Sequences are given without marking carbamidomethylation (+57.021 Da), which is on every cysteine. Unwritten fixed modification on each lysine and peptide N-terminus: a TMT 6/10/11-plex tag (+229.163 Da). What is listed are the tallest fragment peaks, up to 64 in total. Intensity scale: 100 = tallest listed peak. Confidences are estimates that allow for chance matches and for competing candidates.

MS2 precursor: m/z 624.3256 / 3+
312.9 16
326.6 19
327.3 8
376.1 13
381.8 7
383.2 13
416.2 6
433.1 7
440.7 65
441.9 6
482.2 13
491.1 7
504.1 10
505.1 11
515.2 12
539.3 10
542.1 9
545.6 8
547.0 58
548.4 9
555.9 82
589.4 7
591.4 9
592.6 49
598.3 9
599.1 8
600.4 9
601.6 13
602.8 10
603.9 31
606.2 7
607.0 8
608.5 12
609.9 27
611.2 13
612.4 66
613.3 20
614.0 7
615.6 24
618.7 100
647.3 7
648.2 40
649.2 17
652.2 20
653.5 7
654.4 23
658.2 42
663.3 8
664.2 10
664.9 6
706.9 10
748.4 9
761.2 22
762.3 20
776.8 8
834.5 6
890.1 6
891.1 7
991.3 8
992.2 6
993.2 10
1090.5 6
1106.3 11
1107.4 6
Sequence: WVHLDTEITNNSGR - 0.99
Modifications: only the fixed ones
Calculated mass: 1869.9536 Da
Precursor error: +0.7 ppm
Share of listed intensity explained: 43%
Cleavages seen: 11 of 13
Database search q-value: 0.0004
Source protein: Membrane-associated phosphatidylinositol transfer protein 3 (Pitpnm3, Q3UHE1)
Residues: 683-696
Species: Mus musculus
Neutral mass: 1869.955 Da
Order not fixed by the main ion series: S12-R14
Peak assignments:
ion	m/z
b3²⁺	326.6
b4²⁺	383.2
b1	416.2
y4	433.1
b5²⁺	440.7
b6²⁺	491.1
b2	515.2
y5	547.0
b7²⁺	555.9
b8²⁺	612.4
y6	648.2
y6+i	649.2
b3	652.2
b9²⁺	663.3
y7	761.2
b11²⁺	776.8
y9	991.3
y9+i	992.2
y10	1106.3
y10+i	1107.4

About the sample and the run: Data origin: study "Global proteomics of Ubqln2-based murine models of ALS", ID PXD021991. The study covers Homo sapiens and Mus musculus. Proteins were cut into peptides with trypsin. The method of fragmentation was CID. Fragment masses are of low resolution, good to about 0.5 m/z.